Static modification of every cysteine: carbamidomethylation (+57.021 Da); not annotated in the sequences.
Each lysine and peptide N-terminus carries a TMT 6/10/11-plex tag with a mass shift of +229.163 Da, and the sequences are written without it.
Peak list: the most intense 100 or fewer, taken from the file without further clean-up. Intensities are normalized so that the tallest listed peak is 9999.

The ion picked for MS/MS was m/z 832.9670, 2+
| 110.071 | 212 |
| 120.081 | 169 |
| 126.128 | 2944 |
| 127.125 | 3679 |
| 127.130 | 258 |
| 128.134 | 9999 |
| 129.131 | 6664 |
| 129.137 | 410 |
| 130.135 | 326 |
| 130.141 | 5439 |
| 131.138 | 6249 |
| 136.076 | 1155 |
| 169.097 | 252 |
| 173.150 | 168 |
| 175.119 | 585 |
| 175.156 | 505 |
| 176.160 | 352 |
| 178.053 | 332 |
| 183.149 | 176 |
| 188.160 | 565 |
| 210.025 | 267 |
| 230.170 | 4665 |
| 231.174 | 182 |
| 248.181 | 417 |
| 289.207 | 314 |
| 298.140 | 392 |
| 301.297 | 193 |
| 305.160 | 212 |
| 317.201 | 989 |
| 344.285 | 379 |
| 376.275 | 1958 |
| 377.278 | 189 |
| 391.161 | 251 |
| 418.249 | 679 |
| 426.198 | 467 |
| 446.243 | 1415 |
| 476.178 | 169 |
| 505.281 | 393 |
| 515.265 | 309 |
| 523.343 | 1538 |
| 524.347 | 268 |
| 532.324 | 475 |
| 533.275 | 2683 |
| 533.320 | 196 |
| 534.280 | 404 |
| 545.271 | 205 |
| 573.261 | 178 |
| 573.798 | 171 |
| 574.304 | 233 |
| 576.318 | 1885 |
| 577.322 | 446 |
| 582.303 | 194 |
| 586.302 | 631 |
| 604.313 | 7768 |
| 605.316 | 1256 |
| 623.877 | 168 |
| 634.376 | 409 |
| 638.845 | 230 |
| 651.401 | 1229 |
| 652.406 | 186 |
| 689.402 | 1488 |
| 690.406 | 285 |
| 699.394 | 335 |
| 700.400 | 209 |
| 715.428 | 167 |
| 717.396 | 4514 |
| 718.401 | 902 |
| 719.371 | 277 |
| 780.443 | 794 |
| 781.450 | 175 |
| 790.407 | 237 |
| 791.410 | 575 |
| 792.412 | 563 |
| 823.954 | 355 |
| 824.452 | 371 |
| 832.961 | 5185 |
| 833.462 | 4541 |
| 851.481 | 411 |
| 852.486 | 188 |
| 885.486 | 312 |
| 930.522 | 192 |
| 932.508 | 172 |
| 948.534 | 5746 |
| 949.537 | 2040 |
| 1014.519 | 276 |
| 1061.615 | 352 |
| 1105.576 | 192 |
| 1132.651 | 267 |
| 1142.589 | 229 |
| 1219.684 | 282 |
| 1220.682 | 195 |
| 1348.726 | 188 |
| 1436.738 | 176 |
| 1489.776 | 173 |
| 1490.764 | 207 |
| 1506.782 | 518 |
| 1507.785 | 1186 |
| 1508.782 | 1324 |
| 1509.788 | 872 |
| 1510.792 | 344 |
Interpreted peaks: 376.28 [y1 +K], 523.34 [y2 +F], 651.40 [y3 +Q], 780.44 [y4 +E], 851.48 [y5 +A], 948.53 [y6 +P], 1061.62 [y7 +I], 1132.65 [y8 +A], 1219.68 [y9 +S], 1348.73 [y10 +E], 317.20 [b1 +S], 446.24 [b2 +E], 533.28 [b3 +S], 604.31 [b4 +A], 717.40 [b5 +I], 885.49 [b7 +PA], 1014.52 [b8 +E], 1142.59 [b9 +Q], 634.38 [y3-NH3], 930.52 [y6-H2O], 515.27 [b3-H2O], 586.30 [b4-H2O], 289.21 [a1], 418.25 [a2], 505.28 [a3], 576.32 [a4], 689.40 [a5], 823.95 [precursor-H2O^2], 832.96 [precursor^2], 169.10 [internal PA], 298.14 [internal PAE], 426.20 [internal PAEQ], 573.26 [internal PAEQF], 120.08 [Imm-F], 230.17 [tag ion], 126.13 [reporter ion], 127.13 [reporter ion], 127.13 [reporter ion], 128.13 [reporter ion], 129.13 [reporter ion], 129.14 [reporter ion], 130.14 [reporter ion], 130.14 [reporter ion], 131.14 [reporter ion], 231.17 [tag ion iso1], 377.28 [y1 iso1], 524.35 [y2 iso1], 534.28 [b3 iso1], 577.32 [a4 iso1], 605.32 [b4 iso1], 652.41 [y3 iso1], 690.41 [a5 iso1], 718.40 [b5 iso1], 781.45 [y4 iso1], 824.45 [precursor-H2O^2 iso1], 833.46 [precursor^2 iso1], 852.49 [y5 iso1], 949.54 [y6 iso1], 1220.68 [y9 iso1]
Suggested sequence: SESAIPAEQFK (99%)
Molecular formula: C69[13C]8H123N15[15N]2O23
Calculated mass: 1663.9187 Da
Explained intensity: 86%
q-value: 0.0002
Observed mass: 1663.919 Da
Order not shown by the fragments: none

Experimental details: Protease for the digest: trypsin.